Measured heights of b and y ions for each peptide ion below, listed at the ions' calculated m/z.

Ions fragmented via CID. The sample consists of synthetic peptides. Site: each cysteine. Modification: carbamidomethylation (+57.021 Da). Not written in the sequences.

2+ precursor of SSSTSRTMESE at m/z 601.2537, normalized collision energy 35
175.071/9(b2) 235.092/30(y2) 364.135/9(y3) 484.211/39(b9(2+)) 495.176/9(y4)
514.222/61(y9(2+)) 527.727/61(b10(2+)) 557.738/13(y10(2+)) 707.332/9(b7) 752.324/13(y6)
838.372/30(b8) 839.356/48(y7) 940.404/22(y8) 967.415/100(b9) 1027.436/26(y9)
1054.447/13(b10)

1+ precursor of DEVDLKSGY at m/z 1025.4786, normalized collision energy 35
326.135/5(y3) 344.145/18(b3) 454.230/45(y4) 459.172/38(b4) 567.314/51(y5)
572.256/67(b5) 682.341/29(y6) 700.351/12(b6) 781.409/21(y7) 787.383/100(b7)
844.405/33(b8) 910.452/35(y8)

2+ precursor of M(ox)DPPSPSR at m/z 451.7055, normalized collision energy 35
175.119/5(y1) 263.070/39(b2) 272.148/4(y5(2+)) 359.204/15(y3) 360.122/9(b3)
378.188/86(y7(2+)) 446.236/24(y4) 457.175/3(b4) 543.289/20(y5) 544.207/39(b5)
640.341/100(y6) 641.260/28(b6) 755.368/8(y7)